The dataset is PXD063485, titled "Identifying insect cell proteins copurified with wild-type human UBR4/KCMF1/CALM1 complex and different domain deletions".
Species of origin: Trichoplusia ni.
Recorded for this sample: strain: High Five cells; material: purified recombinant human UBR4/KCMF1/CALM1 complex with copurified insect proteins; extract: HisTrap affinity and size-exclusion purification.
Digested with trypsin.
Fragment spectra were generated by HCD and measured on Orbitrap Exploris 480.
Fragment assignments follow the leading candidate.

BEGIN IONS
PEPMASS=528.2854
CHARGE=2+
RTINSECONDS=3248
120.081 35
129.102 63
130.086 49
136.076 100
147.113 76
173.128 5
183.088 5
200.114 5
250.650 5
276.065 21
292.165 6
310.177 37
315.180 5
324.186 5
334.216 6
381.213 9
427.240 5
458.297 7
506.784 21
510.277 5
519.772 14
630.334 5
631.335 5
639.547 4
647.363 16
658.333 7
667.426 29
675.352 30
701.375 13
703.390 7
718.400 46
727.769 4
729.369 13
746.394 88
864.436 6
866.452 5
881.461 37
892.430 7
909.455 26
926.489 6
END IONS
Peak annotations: 147.11 is y1; 310.18 is y2; 381.21 is y3; 200.11 is b1; 427.24 is b3; 675.35 is b5; 746.39 is b6; 909.46 is b7; 129.10 is y1-H2O; 130.09 is y1-NH3; 292.17 is y2-H2O; 510.28 is b4-H2O; 658.33 is b5-NH3; 729.37 is b6-NH3; 892.43 is b7-NH3; 647.36 is a5; 718.40 is a6; 881.46 is a7; 519.77 is prec-NH3^2; 120.08 is F immonium; 136.08 is Y immonium
Likeliest peptide: [+43.0058]-RLNTFAYK [85%]
Modifications: carbamylation on the N-terminus
Chemical formula: C48H74N14O13
Theoretical neutral mass: 1054.5560 Da
Share of listed intensity explained: 81%
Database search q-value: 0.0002
Taxon: Trichoplusia ni
Precursor neutral mass: 1054.556 Da
Residues the ladder does not order: L2-N3, T4-F5